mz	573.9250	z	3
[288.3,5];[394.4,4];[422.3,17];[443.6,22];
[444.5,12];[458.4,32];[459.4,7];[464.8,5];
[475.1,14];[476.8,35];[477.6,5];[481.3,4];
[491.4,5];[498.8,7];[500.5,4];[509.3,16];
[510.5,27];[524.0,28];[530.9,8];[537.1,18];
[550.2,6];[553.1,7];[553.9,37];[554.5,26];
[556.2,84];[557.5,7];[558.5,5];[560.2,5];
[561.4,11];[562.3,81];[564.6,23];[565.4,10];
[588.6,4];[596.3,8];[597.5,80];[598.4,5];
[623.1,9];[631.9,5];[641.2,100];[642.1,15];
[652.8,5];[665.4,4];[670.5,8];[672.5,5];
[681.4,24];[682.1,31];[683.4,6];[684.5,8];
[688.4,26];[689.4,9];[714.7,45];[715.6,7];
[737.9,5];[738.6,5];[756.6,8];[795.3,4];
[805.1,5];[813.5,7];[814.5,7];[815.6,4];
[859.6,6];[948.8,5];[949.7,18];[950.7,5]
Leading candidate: EYFSSSADYGHLTSR
Match probability: 99%
Elemental formula: C75H106N20O27
Monoisotopic mass: 1718.7536 Da
Error: -0.3 ppm
Intensity explained: 37%
Bond coverage: 8 of 14
Protein match: Uncharacterized protein DL1A-1 (DL1A-1, D8SVZ5)
Protein positions: 265-279
Taxon: Selaginella moellendorffii
Observed mass: 1718.753 Da
Assigned peaks:
  475.1 y8^2
  510.5 y9^2
  553.9 y10^2
  597.5 y11^2
  641.2 y12^2
  714.7 y13^2
  476.8 y13^3
  554.5 b10^2
  623.1 b11^2
  509.3 b4-18

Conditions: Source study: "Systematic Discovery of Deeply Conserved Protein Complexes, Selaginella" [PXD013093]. The sample derives from Selaginella moellendorffii. The protease used was trypsin. Spectra were acquired on Orbitrap Fusion Lumos. MS2 resolution: low (0.5 m/z tolerance).